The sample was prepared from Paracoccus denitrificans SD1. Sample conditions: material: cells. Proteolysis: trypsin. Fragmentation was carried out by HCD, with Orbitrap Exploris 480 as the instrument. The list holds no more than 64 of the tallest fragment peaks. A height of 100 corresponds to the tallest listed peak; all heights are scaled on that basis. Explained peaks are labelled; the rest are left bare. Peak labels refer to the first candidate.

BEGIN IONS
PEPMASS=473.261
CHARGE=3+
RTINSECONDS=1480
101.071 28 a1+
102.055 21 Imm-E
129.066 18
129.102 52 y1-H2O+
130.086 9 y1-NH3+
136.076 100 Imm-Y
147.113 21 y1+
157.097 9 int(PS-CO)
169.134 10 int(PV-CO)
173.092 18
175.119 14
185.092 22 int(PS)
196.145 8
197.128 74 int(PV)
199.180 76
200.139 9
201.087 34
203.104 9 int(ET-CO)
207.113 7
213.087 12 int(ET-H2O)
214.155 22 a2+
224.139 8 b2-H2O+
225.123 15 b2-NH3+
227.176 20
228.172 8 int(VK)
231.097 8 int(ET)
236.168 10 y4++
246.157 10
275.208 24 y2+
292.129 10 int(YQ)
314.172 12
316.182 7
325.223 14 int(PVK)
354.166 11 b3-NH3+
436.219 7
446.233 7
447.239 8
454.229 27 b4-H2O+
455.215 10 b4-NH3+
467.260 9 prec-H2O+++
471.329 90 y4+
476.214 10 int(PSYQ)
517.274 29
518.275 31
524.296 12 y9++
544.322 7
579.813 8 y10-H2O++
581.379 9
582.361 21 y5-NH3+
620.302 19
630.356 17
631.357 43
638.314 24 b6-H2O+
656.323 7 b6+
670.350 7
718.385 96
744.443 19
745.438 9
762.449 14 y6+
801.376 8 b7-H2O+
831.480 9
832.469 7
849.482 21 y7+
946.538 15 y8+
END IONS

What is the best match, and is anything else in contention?
QIETPSYQPVKK (firm)

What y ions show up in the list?
y1, y2, y4, y6, y7, y8 and y9.

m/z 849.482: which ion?
At m/z 849.482 the ion is y7+, which denotes the last 7 residues (SYQPVKK), charge 1+.